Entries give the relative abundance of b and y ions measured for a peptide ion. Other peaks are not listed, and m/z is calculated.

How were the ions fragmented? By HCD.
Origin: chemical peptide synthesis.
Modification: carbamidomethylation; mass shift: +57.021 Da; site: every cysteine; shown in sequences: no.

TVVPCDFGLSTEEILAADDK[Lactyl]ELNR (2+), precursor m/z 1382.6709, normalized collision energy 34
mz[175.119] = 27 y1
mz[201.123] = 57 b2
mz[289.162] = 18 y2
mz[300.192] = 12 b3
mz[402.246] = 24 y3
mz[531.289] = 17 y4
mz[731.405] = 58 y5
mz[846.432] = 56 y6
mz[961.458] = 41 y7
mz[1032.496] = 74 y8
mz[1103.533] = 100 y9
mz[1104.537] = 46 y19 2+
mz[1216.617] = 87 y10
mz[1329.701] = 48 y11
mz[1458.743] = 26 y12
mz[1587.786] = 30 y13
mz[1688.834] = 29 y14
mz[1775.866] = 59 y15
mz[1945.971] = 18 y17

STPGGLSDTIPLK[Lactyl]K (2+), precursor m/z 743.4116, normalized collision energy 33
mz[147.113] = 20 y1
mz[189.087] = 4 b2
mz[286.140] = 10 b3
mz[343.161] = 3 b4
mz[347.229] = 24 y2
mz[460.313] = 4 y3
mz[557.366] = 100 y4
mz[600.299] = 3 b7
mz[649.372] = 58 y12 2+
mz[670.450] = 6 y5
mz[771.497] = 10 y6
mz[816.373] = 2 b9
mz[886.524] = 10 y7
mz[973.556] = 37 y8
mz[1086.641] = 6 y9
mz[1143.662] = 12 y10
mz[1200.683] = 21 y11
mz[1297.736] = 12 y12

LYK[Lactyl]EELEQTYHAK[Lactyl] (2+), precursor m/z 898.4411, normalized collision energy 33
mz[110.071] = 12 imm. H
mz[219.134] = 11 y1
mz[277.155] = 16 b2
mz[290.171] = 23 y2
mz[427.230] = 100 y3
mz[477.271] = 66 b3
mz[553.274] = 3 b8 2+
mz[590.293] = 34 y4
mz[606.313] = 13 b4
mz[691.341] = 42 y5
mz[735.356] = 12 b5
mz[760.367] = 6 y11 2+
mz[819.400] = 29 y6
mz[848.440] = 4 b6
mz[948.442] = 57 y7
mz[977.483] = 4 b7
mz[1061.526] = 53 y8
mz[1190.569] = 56 y9
mz[1319.611] = 78 y10
mz[1519.728] = 36 y11